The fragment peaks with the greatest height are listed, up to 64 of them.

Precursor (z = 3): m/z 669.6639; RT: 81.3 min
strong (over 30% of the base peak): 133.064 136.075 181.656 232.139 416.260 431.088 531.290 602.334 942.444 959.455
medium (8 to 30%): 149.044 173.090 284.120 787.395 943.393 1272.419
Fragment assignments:
mz,ion
232.139,y2
416.260,y4
531.290,y5
602.334,y6
787.395,y8
959.455,y10
942.444,y10-NH3
284.120,b3-H2O
173.090,a2
136.075,immonium Y
Best match: AETYLSQAALGDANADAIGR (strong)
PTMs: none
Intensity explained: 66%
Cleavages seen: 6 of 19
Observed mass: 2005.970 Da
Cleavage: one end was not made by the enzyme

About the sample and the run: organism=Arabidopsis thaliana. The study asks whether the stress granule protein TSN acts as a scaffold for stress granule composition in Arabidopsis. GFP-RBP47 protein complexes were immunoprecipitated from leaves of wild-type and tsn1 tsn2 double knockout plants under normal (23°C) or heat stress (39°C, 60 min) conditions. Free-GFP plants were the control, with two biological replicates. Sample details: material: leaf; extract: anti-GFP immunoprecipitate, on-bead tryptic digest. Digestion was done with trypsin. For these measurements the instrument was LTQ Orbitrap.